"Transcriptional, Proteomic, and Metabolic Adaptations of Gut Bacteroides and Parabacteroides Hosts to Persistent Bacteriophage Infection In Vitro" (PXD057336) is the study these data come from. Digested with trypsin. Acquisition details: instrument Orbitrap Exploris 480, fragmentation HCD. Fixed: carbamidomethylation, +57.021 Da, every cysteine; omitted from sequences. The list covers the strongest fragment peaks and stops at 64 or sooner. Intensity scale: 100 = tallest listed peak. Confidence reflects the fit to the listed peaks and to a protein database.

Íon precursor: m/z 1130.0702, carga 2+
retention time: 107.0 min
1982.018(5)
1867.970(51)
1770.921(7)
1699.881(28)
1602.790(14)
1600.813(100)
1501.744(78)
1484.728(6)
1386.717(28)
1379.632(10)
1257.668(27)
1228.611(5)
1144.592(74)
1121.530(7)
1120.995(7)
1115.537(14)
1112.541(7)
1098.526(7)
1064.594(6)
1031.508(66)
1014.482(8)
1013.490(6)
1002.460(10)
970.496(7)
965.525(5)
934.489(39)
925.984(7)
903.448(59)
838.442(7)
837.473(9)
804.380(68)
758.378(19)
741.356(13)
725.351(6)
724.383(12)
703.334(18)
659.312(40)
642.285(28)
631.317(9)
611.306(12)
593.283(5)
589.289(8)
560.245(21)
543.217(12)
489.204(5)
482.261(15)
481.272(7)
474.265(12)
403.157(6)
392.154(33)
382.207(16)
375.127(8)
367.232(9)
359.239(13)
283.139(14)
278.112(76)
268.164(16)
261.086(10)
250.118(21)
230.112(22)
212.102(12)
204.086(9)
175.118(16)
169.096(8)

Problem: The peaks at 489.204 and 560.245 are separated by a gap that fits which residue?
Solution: The gap is 71.041, which matches alanine (A), residue mass 71.037.

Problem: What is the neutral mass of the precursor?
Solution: From (m/z − 1.00728) × 2 we get 2258.126 Da.

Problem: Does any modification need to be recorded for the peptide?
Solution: No, nothing to report.

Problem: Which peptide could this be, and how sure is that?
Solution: NYNPAVVDEILQVTNDDAIR
How sure: very strong
Not ruled out: none

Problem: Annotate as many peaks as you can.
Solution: 169.096 [int PA]; 175.118 [y1]; 212.102 [int NP]; 250.118 [a2]; 261.086 [b2-17]; 268.164 [int PAV]; 278.112 [b2]; 283.139 [int NPA]; 359.239 [y3]; 367.232 [int PAVV]; 375.127 [b3-17]; 382.207 [int NPAV]; 392.154 [b3]; 474.265 [y4]; 482.261 [int PAVVD]; 489.204 [b4]; 543.217 [b5-17]; 560.245 [b5]; 589.289 [y5]; 611.306 [int PAVVDE]; 631.317 [a6]; 642.285 [b6-17]; 659.312 [b6]; 703.334 [y6]; 741.356 [b7-17]; 758.378 [b7]; 804.380 [y7]; 903.448 [y8]; 925.984 [y17-17^2]; 934.489 [y17^2]; 1013.490 [y9-18]; 1014.482 [y9-17]; 1031.508 [y9]; 1115.537 [b10]; 1144.592 [y10]; 1228.611 [b11]; 1257.668 [y11]; 1386.717 [y12]; 1484.728 [y13-17]; 1501.744 [y13]; 1600.813 [y14]; 1699.881 [y15]; 1770.921 [y16]; 1867.970 [y17]; 1982.018 [y18]

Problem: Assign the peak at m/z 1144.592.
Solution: m/z 1144.592 = y10; the last 10 residues (LQVTNDDAIR), charge 1+.

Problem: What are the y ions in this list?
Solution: y1, y3, y4, y5, y6, y7, y8, y9, y10, y11, y12, y13, y14, y15, y16, y17 and y18.

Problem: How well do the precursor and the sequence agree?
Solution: With a calculated m/z of 1130.0662, the error comes to +3.5 ppm.

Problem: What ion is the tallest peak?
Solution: That's y14 at m/z 1600.813, in other words the last 14 residues (VDEILQVTNDDAIR), charge 1+.